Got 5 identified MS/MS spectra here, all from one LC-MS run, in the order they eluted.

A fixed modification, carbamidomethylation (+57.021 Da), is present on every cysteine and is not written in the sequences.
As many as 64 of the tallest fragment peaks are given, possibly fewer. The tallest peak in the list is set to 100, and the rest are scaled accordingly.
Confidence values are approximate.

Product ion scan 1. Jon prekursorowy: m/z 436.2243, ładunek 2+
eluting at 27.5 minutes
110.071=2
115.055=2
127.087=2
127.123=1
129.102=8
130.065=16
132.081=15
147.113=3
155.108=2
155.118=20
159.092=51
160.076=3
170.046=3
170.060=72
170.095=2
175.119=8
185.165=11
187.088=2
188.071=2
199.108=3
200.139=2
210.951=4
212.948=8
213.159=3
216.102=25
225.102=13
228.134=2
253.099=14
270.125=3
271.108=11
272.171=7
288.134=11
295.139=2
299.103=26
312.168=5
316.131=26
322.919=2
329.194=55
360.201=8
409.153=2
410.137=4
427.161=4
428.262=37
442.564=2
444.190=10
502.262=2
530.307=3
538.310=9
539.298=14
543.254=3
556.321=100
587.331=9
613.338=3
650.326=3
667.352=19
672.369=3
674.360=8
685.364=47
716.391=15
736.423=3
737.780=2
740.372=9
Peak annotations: 175.119 is y1 | 272.171 is y2 | 329.194 is y3 | 428.262 is y4 | 556.321 is y5 | 685.364 is y6 | 316.131 is b2 | 444.190 is b3 | 543.254 is b4 | 312.168 is y3-NH3 | 539.298 is y5-NH3 | 667.352 is y6-H2O | 427.161 is b3-NH3 | 288.134 is a2 | 200.139 is internal QV-CO | 228.134 is internal QV | 159.092 is W immonium
Best candidate: WEQVGPR
ID confidence: 99%
PTMs: none | Theoretical neutral mass: 870.4348 Da | From protein: Ubiquitin carboxyl-terminal hydrolase 10 (USP10, Q14694)

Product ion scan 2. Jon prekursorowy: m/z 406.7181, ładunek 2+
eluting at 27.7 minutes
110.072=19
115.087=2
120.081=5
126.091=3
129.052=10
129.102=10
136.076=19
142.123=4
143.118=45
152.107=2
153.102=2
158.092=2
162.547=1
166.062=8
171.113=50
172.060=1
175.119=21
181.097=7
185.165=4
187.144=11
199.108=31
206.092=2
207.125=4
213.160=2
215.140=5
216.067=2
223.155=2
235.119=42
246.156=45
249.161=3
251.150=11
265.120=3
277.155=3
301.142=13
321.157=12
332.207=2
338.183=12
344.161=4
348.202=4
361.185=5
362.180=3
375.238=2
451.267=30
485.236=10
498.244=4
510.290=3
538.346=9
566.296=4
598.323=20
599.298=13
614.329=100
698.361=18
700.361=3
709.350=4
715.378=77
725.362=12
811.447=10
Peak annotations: 175.119 is y1 | 338.183 is y2 | 451.267 is y3 | 614.329 is y4 | 715.378 is y5 | 199.108 is b2 | 158.092 is y1-NH3 | 321.157 is y2-NH3 | 181.097 is b2-H2O | 344.161 is b3-H2O | 171.113 is a2 | 249.161 is internal YI-CO | 265.120 is internal TY | 277.155 is internal YI | 136.076 is Y immonium
Best candidate: PTYIYR
ID confidence: 99%
PTMs: none | Theoretical neutral mass: 811.4228 Da | From protein: Ubiquitin carboxyl-terminal hydrolase 10 (USP10, Q14694)

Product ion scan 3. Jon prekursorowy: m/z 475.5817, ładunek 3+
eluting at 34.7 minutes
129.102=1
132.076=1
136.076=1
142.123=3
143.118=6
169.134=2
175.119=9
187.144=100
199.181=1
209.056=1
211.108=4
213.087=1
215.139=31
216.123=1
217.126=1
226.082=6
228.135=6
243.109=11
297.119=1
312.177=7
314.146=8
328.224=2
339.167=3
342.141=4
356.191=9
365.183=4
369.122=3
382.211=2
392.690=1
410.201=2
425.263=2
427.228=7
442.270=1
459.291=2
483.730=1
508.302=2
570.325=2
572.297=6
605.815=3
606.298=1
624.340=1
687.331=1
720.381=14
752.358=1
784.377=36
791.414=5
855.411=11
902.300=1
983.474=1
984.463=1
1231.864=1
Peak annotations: 175.119 is y1 | 312.177 is y2 | 425.263 is y3 | 572.297 is y4 | 687.331 is y5 | 784.377 is y6 | 392.690 is y6^2 | 855.411 is y7 | 983.474 is y8 | 215.139 is b2 | 328.224 is b3 | 442.270 is b4 | 570.325 is b5 | 508.302 is y4-CH4SO | 720.381 is y6-CH4SO | 791.414 is y7-CH4SO | 483.730 is y8-NH3^2 | 624.340 is b6-NH3 | 187.144 is a2 | 213.087 is internal PD | 228.135 is internal LN | 243.109 is internal NQ | 314.146 is internal NQA | 356.191 is internal LNQ | 427.228 is internal LNQA
Best candidate: TLLNQAPDM[Oxidation]LHR
ID confidence: 99%
PTMs: oxidation on M9 | Theoretical neutral mass: 1423.7242 Da | From protein: Ras GTPase-activating protein-binding protein 1 (G3BP1, Q13283)

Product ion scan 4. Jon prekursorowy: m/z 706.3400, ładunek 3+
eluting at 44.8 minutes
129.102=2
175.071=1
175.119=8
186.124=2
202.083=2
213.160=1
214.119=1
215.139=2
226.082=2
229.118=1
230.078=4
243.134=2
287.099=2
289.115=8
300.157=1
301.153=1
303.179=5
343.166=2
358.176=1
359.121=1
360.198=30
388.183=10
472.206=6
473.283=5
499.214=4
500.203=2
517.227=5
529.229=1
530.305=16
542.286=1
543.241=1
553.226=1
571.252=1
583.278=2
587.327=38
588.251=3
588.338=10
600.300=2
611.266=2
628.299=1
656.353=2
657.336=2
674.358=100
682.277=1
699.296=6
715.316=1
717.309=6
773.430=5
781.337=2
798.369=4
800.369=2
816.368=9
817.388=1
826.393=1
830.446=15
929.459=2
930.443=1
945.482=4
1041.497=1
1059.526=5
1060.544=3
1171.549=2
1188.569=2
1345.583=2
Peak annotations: 175.119 is y1 | 303.179 is y2 | 360.198 is y3 | 473.283 is y4 | 530.305 is y5 | 587.327 is y6 | 674.358 is y7 | 773.430 is y8 | 830.446 is y9 | 945.482 is y10 | 1059.526 is y11 | 1188.569 is y12 | 175.071 is b2 | 289.115 is b3 | 388.183 is b4 | 517.227 is b5 | 717.309 is b7 | 816.368 is b8 | 929.459 is b9 | 656.353 is y7-H2O | 657.336 is y7-NH3 | 1041.497 is y11-H2O | 1171.549 is y12-NH3 | 499.214 is b5-H2O | 500.203 is b5-NH3 | 699.296 is b7-H2O | 798.369 is b8-H2O | 186.124 is internal NV-CO | 202.083 is internal SN | 213.160 is internal VL | 214.119 is internal NV | 215.139 is internal LE-CO | 229.118 is internal VE | 230.078 is internal ND | 243.134 is internal LE | 287.099 is internal NDG | 300.157 is internal VEA | 301.153 is internal SNV | 359.121 is internal END | 472.206 is internal LEND
Best candidate: SSNVEAEVLENDGVSGGLGQR
ID confidence: 99%
PTMs: none | Theoretical neutral mass: 2116.0033 Da | From protein: Ubiquitin carboxyl-terminal hydrolase 10 (USP10, Q14694)

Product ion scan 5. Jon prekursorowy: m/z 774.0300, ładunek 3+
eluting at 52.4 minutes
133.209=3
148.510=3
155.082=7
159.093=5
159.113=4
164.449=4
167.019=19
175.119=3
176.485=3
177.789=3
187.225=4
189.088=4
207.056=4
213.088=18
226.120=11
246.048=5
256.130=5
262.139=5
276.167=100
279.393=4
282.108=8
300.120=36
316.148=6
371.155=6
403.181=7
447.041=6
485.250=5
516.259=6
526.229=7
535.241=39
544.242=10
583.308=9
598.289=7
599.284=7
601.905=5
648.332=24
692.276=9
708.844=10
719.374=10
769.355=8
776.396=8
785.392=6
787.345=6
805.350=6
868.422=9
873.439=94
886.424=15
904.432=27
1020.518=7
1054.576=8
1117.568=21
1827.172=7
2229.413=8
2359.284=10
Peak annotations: 175.119 is y1 | 276.167 is y2 | 535.241 is y5 | 648.332 is y6 | 719.374 is y7 | 776.396 is y8 | 873.439 is y9 | 1020.518 is y10 | 1117.568 is y11 | 708.844 is y14^2 | 189.088 is b2 | 692.276 is b7 | 805.350 is b8 | 904.432 is b9 | 787.345 is b8-H2O | 886.424 is b9-H2O | 155.082 is internal PG | 213.088 is internal PD | 226.120 is internal PGA | 282.108 is internal PDS-H2O | 300.120 is internal PDS | 403.181 is internal TDSV | 544.242 is internal PDSPF
Best candidate: STDSVSDIVPDSPFPGALGSDTR
ID confidence: 90%
PTMs: none | Theoretical neutral mass: 2319.0866 Da | From protein: Ubiquitin carboxyl-terminal hydrolase 10 (USP10, Q14694)

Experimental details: Sampled organism(s): Homo sapiens. Dissociation method: HCD.